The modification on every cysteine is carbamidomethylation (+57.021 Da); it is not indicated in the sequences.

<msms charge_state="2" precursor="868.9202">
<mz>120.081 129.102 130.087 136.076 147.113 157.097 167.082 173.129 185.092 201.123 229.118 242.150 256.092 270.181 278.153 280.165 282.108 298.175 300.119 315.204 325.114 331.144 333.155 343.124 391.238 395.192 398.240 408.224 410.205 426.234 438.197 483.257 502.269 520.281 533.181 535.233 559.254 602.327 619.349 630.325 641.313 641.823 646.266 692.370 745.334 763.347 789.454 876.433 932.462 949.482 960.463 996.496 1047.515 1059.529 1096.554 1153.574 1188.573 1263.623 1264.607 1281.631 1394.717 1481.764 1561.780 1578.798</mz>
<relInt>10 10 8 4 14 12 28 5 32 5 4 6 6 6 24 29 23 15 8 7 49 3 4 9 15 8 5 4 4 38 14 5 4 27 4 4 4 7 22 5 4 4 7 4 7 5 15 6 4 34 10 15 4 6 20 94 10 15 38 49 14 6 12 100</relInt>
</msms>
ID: [+43.0058]-DPSIQGFCGIVEIMK, probability 0.85
Monoisotopic mass: 1735.8273 Da; Backbone bonds with an ion: 13 of 14; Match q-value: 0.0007; Measured neutral mass: 1735.826 Da; Stretches of unproven order: G9-I10
Assignments: 120.081 immonium F, 129.102 y1-18, 130.087 y1-17, 147.113 y1, 157.097 int. PS-28, 167.082 int. PS-18, 173.129 int. SI-28, 185.092 int. PS, 201.123 int. SI, 229.118 int. VE, 242.150 int. IQ, 256.092 b2, 270.181 int. GIV, 278.153 y2, 280.165 int. PSI-18, 298.175 int. PSI, 325.114 b3-18, 331.144 int. CGI, 333.155 int. QGF, 343.124 b3, 391.238 y3, 426.234 int. PSIQ, 438.197 b4-18, 483.257 int. PSIQG, 502.269 y4-18, 520.281 y4, 602.327 y5-17, 619.349 y5, 630.325 int. PSIQGF, 789.454 y7, 932.462 y8-17, 949.482 y8, 1096.554 y9, 1153.574 y10, 1263.623 y11-18, 1264.607 y11-17, 1281.631 y11, 1394.717 y12, 1561.780 y14-17, 1578.798 y14

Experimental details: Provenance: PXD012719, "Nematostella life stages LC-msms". Biological source: Nematostella vectensis. Proteins were digested with trypsin. Measurements were performed with Q Exactive as the instrument. Fragment m/z values are singly charged equivalents where a charge could be assigned, and as recorded otherwise.